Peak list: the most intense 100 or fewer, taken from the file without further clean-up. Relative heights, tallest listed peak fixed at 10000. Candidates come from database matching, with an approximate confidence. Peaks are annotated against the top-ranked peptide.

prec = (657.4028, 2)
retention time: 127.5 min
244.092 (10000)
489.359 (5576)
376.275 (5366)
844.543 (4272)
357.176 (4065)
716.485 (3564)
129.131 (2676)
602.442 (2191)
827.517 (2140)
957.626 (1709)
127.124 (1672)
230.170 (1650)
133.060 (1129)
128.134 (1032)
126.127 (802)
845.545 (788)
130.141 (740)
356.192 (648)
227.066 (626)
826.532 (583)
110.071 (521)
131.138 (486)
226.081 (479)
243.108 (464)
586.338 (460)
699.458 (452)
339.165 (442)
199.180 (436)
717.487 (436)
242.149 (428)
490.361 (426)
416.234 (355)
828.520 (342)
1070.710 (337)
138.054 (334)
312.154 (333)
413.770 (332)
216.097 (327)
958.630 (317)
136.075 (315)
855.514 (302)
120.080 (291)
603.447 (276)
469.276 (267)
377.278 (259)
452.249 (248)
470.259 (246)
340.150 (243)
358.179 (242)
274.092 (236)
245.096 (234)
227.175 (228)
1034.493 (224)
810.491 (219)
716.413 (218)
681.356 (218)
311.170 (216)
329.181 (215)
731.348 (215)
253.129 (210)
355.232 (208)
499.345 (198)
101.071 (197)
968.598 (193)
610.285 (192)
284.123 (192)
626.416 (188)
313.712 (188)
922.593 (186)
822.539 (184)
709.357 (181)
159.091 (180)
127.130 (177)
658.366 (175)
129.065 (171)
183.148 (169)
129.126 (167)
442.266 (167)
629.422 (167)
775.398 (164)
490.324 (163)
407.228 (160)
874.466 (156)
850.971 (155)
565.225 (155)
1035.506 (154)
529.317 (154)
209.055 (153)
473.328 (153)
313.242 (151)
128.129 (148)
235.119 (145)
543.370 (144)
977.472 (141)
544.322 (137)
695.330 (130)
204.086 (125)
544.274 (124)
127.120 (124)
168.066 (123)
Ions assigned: 244.09 b2, 489.36 y2, 376.28 y1, 844.54 y5, 357.18 b3, 716.49 y4, 129.13 reporter, 602.44 y3, 827.52 y5-NH3, 957.63 y6, 127.12 reporter, 230.17 whole tag, 128.13 reporter, 126.13 reporter, 845.55 y5 M+1, 130.14 reporter, 356.19 int IQN, 227.07 b2-NH3, 131.14 reporter, 226.08 b2-H2O, 243.11 int QN, 699.46 y4-NH3, 339.17 b3-H2O, 199.18 int LI-CO, 717.49 y4 M+1, 242.15 int QL, 490.36 y2 M+1, 828.52 y5-NH3 M+1, 1070.71 y7, 216.10 a2, 958.63 y6 M+1, 603.45 y3 M+1, 469.28 int LIQN, 377.28 y1 M+1, 452.25 b4-H2O, 470.26 b4, 340.15 b3-NH3, 358.18 b3 M+1, 245.10 b2 M+1, 227.18 int LI, 329.18 a3, 355.23 int QLI, 101.07 imm Q, 127.13 reporter, 129.13 reporter, 442.27 a4, 128.13 reporter, 695.33 b6-NH3, 127.12 reporter
Match: DQLIQNLLK(tmt)
Reliability: secure, 99%
Modified residues: a TMT 6/10/11-plex tag on K9
Molecular formula: C56[13C]4H105N14[15N]O17
Calculated mass: 1312.7917 Da
Precursor mass error: -0.5 ppm
Bonds covered: 7 of 8
Protein match: L-lactate dehydrogenase (LDHA, A0ABI7YCM0)
Protein positions: 35-43
Species: Felis catus
Observed mass: 1312.791 Da

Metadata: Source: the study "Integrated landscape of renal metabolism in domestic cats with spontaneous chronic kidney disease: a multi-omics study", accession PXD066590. The specimen is from Felis catus. Conditions of this sample: material: kidney cortex. The digestion used trypsin. Data were collected on Orbitrap Fusion Lumos.